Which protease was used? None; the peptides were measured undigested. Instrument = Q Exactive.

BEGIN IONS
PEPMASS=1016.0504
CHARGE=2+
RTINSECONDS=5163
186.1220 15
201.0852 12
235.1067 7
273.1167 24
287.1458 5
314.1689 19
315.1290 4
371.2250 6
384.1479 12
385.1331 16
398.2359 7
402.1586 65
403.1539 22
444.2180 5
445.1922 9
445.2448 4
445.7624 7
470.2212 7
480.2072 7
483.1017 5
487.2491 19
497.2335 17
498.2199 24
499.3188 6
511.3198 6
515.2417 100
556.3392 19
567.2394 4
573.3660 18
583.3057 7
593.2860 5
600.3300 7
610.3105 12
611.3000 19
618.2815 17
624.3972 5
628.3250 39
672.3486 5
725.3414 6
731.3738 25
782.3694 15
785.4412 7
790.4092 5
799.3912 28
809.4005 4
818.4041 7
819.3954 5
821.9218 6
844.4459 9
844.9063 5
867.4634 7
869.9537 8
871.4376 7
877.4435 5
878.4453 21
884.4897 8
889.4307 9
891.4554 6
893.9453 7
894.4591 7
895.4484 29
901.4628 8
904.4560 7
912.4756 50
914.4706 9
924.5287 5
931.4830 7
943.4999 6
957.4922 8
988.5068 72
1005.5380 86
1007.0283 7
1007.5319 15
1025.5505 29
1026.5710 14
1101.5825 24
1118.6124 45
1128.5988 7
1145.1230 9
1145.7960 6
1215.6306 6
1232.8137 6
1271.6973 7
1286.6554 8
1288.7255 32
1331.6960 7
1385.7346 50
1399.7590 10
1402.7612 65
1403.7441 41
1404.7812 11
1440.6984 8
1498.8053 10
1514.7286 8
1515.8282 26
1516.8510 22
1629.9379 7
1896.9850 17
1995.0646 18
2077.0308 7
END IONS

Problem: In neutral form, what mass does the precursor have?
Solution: With 1.00728 as the proton mass, (m/z − 1.00728) × 2 = 2030.086 Da.

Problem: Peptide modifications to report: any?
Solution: Yes, specifically oxidation on M12.

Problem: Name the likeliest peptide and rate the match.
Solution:
1) SNAELINGLIGM(ox)DLGKLSAV, 90%

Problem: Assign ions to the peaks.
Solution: 186.12 is int. GK | 201.09 is int. AE | 273.12 is b3+ | 314.17 is int. AEL | 315.13 is int. NAE | 371.23 is y4-H2O+ | 384.15 is b4-H2O+ | 385.13 is b4-NH3+ | 398.24 is int. LING | 402.16 is b4+ | 487.25 is a5+ | 497.23 is b5-H2O+ | 498.22 is b5-NH3+ | 499.32 is y5-H2O+ | 515.24 is b5+ | 556.34 is y6-H2O+ | 600.33 is a6+ | 610.31 is b6-H2O+ | 611.30 is b6-NH3+ | 628.33 is b6+ | 725.34 is b7-NH3+ | 782.37 is b8-NH3+ | 785.44 is y8-NH3+ | 799.39 is b8+ | 821.92 is b16++ | 869.95 is b17-NH3++ | 878.45 is b17++ | 894.46 is b9-H2O+ | 895.45 is b9-NH3+ | 912.48 is b9+ | 931.48 is y9-H2O+ | 957.49 is b19++ | 988.51 is y10-H2O+ | 1007.03 is precursor-H2O++ | 1007.53 is precursor-NH3++ | 1025.55 is b10+ | 1101.58 is y11-H2O+ | 1271.70 is y13-H2O+ | 1385.73 is y14-H2O+ | 1403.74 is y14+ | 1440.70 is b14-NH3+ | 1498.81 is y15-H2O+ | 1514.73 is b15+ | 1516.85 is y15+ | 1629.94 is y16+ | 1896.99 is b19-NH3+

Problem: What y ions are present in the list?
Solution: y14, y15 and y16.

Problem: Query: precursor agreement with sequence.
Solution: Compared with the calculated m/z (1016.0432), the error amounts to +7.1 ppm.

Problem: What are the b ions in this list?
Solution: b3, b4, b5, b6, b8, b9, b10, b15, b16, b17 and b19.